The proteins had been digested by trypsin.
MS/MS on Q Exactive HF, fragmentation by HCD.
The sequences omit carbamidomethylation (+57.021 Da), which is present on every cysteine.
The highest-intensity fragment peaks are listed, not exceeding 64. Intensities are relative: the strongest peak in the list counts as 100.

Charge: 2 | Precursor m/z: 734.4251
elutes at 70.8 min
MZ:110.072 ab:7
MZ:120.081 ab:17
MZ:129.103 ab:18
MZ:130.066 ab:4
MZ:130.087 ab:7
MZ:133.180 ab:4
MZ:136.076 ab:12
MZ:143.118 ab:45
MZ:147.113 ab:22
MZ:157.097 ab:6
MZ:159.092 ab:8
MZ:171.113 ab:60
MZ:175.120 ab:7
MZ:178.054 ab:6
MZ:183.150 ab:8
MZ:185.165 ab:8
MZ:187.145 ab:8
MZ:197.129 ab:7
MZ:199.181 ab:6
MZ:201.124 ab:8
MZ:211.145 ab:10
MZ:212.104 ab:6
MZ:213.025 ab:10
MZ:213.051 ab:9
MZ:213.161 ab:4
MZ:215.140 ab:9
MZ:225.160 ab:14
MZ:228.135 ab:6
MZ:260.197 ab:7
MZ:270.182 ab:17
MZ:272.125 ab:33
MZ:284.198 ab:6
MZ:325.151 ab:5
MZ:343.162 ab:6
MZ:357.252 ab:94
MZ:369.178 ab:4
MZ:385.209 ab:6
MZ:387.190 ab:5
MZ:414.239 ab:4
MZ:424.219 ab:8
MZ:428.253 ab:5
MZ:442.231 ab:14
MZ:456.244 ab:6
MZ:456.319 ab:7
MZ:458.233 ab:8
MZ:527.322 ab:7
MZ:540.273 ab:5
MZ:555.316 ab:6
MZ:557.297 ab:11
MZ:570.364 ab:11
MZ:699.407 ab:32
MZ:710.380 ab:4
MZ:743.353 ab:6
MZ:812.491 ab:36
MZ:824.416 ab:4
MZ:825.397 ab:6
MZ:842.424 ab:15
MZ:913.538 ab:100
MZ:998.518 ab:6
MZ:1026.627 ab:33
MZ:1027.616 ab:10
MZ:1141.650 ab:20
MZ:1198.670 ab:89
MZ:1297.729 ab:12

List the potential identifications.
* GLVGDITLENVPLK	firm, 99%

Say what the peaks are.
913.538 y8+ | 357.252 y3+ | 1198.670 y11+ | 171.113 b2+ | 143.118 a2+ | 812.491 y7+ | 272.125 int VGD | 1026.627 y9+ | 699.407 y6+ | 147.113 y1+ | 1141.650 y10+ | 129.103 y1-H2O+ | 270.182 b3+ | 442.231 b5+ | 1297.729 y12+ | 570.364 y5+ | 211.145 int PL | 215.140 int IT | 185.165 int LV-CO | 183.150 int PL-CO | 187.145 int IT-CO | 424.219 b5-H2O+ | 130.087 y1-NH3+ | 260.197 y2+ | 527.322 a6+ | 456.319 y4+ | 197.129 int VP | 555.316 b6+ | 456.244 int LENV | 157.097 int VG | 343.162 int ENV | 385.209 int LVGD | 325.151 int ENV-H2O | 387.190 int GDIT | 414.239 a5+ | 213.161 int LV

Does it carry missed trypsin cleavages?
It has none.

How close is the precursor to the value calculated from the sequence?
Expected m/z 734.4245; deviation +0.8 ppm.